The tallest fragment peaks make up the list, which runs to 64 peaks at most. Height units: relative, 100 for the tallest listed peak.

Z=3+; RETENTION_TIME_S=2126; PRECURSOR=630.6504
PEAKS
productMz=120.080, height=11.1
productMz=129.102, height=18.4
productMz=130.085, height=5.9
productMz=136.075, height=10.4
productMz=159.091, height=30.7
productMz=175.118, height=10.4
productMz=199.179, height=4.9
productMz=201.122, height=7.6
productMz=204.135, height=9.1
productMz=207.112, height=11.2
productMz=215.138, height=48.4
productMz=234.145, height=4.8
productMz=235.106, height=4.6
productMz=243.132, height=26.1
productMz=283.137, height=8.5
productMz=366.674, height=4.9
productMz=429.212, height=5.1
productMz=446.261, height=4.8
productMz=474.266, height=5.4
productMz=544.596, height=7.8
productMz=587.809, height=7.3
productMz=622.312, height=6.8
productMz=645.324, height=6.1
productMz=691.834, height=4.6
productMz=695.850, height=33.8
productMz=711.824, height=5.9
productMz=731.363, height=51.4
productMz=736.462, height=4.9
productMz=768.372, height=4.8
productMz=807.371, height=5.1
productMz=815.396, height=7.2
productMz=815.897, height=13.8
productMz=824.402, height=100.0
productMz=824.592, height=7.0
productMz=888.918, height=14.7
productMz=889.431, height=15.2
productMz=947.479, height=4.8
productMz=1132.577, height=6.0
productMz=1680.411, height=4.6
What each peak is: 175.118 = y1+ +R | 474.266 = y4+ +EVA | 587.809 = y10++ | 645.324 = y11++ +D | 695.850 = y12++ +T | 731.363 = y13++ +A | 824.402 = y14++ +W | 888.918 = y15++ +E | 243.132 = b2+ +LE | 429.212 = b3+ +W | 815.396 = y14-H2O++ | 815.897 = y14-NH3++ | 215.138 = a2+ | 159.091 = Imm-W
Rank 1: LEWATDRLNSTEEVAR
Chance of being right: 99%
Not ruled out: n/a
Mods: none; Formula: C80H128N24O29; Protein match: Sjogren's syndrome/scleroderma autoantigen 1 (Autoantigen p27) (CELE_Y39A1A.3, G5EEN7); Stretches of unproven order: R7-E12, E13-A15

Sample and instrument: The analysed material came from Caenorhabditis elegans. The sample: material: embryos; treatment: heat stress (26 °C); extract: GFP-Trap immunoprecipitation. The digesting enzyme was trypsin. Acquired on Orbitrap Exploris 480 with HCD.